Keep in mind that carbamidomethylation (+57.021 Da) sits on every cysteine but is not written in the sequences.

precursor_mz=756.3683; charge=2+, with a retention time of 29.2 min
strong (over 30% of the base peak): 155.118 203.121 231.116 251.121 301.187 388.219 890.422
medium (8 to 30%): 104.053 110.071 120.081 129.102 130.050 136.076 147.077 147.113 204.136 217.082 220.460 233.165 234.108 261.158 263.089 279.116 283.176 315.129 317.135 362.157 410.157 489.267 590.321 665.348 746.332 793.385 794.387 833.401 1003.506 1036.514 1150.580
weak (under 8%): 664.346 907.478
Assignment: VMMFIGGADTTSPGK (99%)
Calculated monoisotopic mass: 1510.7160 Da
Precursor mass error: +4.0 ppm
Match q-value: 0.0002
Precursor neutral mass: 1510.722 Da
Ion assignments: 104.05 is immonium M | 120.08 is immonium F | 129.10 is y1-H2O | 147.11 is y1 | 203.12 is a2 | 204.14 is y2 | 217.08 is int DT | 231.12 is b2 | 233.17 is int FI-CO | 251.12 is int MF-CO | 261.16 is int FI | 263.09 is int MM | 279.12 is int MF | 283.18 is y3-H2O | 301.19 is y3 | 362.16 is b3 | 388.22 is y4 | 410.16 is int MMF | 489.27 is y5 | 833.40 is y9 | 890.42 is y10 | 1003.51 is y11 | 1150.58 is y12

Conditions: Species of origin: Plasmodium falciparum 3D7. The sample: genotype: episomal PfRbx1-myc expression; treatment: Myc-Trap immunoprecipitation; extract: anti-Myc immunoprecipitate eluate. The protease here was trypsin. Instrument: Q Exactive HF (fragmentation by HCD).